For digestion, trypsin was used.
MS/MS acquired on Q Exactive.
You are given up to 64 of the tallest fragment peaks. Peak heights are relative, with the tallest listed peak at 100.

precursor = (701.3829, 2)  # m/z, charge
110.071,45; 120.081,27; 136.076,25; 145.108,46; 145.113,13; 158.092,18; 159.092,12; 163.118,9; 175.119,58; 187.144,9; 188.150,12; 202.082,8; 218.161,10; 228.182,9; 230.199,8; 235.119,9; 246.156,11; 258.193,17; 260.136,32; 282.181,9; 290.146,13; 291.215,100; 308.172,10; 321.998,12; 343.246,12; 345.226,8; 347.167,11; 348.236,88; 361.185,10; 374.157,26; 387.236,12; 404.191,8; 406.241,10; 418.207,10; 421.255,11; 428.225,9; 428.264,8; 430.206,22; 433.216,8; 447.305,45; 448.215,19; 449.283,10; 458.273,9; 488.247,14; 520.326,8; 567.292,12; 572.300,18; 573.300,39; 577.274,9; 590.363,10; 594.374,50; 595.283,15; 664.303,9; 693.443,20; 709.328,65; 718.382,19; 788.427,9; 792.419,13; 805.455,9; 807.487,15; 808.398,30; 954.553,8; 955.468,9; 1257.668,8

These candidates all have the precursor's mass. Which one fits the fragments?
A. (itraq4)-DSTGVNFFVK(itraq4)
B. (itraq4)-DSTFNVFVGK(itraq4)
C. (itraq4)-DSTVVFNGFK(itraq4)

B - (itraq4)-DSTFNVFVGK(itraq4).

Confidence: 99%
Marked peaks:
mz,ion
291.215,y1
348.236,y2
709.328,b5
594.374,y4
145.108,tag ion
447.305,y3
260.136,b1
808.398,b6
120.081,immonium F
430.206,b3-H2O
693.443,y5
448.215,b3
807.487,y6
595.283,b4
567.292,a4
347.167,b2
361.185,int(FNV)
955.468,b7
577.274,b4-H2O
954.553,y7